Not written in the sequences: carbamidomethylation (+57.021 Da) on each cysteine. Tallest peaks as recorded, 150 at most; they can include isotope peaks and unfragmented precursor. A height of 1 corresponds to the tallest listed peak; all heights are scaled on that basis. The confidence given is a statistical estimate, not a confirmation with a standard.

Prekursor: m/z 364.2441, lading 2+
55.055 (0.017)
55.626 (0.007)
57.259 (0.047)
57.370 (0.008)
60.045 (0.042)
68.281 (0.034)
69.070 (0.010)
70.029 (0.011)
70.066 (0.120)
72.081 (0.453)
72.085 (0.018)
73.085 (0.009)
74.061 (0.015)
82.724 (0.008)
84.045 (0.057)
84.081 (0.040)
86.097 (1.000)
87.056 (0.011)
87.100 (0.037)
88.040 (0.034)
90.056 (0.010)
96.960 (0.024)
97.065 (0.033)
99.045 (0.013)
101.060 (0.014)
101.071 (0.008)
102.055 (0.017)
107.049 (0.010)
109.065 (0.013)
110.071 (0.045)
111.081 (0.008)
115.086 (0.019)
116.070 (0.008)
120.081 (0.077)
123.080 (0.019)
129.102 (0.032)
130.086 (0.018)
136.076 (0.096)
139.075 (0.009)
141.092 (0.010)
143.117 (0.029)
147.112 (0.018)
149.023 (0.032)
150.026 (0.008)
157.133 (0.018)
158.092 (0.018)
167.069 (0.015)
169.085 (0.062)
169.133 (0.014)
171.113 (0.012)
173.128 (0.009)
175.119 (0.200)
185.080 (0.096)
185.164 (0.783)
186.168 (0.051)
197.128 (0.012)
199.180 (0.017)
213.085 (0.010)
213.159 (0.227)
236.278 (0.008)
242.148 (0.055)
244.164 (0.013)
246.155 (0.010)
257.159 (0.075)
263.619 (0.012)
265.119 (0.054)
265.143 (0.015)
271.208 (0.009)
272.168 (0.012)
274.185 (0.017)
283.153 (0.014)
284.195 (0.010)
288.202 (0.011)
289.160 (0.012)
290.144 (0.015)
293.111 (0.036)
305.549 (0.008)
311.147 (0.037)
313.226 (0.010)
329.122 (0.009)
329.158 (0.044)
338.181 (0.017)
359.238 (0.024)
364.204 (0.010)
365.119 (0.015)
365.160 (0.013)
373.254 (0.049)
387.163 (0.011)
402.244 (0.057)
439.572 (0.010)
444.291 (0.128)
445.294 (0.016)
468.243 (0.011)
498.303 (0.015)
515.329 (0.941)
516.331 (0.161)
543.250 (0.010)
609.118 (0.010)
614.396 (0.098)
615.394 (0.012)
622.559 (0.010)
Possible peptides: {"LVAAVVR": 0.99}
Modifications: none
Formula: C33H62N10O8
Monoisotopic mass: 726.4752 Da
Precursor error: -2.1 ppm
Matched intensity: 71%
Bonds covered: 6 of 6
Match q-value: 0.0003
From protein: Junction plakoglobin (JUP, P14923)
Protein positions: 185-191
Peptide ends: one end was not made by the enzyme
Ions assigned: 72.08 V immonium, 73.09 V immonium iso1, 86.10 L/I immonium, 87.10 L/I immonium iso1, 143.12 VA-CO internal, 158.09 y1-NH3, 171.11 VA internal, 175.12 y1, 185.16 a2, 186.17 a2 iso1, 213.16 b2, 242.15 VAA internal, 257.16 y2-NH3, 274.19 y2, 284.20 b3, 373.25 y3, 444.29 y4, 445.29 y4 iso1, 498.30 y5-NH3, 515.33 y5, 516.33 y5 iso1, 614.40 y6, 615.39 y6 iso1

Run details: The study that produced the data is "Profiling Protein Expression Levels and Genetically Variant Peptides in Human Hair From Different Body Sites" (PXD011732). The sample under study is from Homo sapiens. enzyme=trypsin. Data were collected with HCD fragmentation on Q Exactive.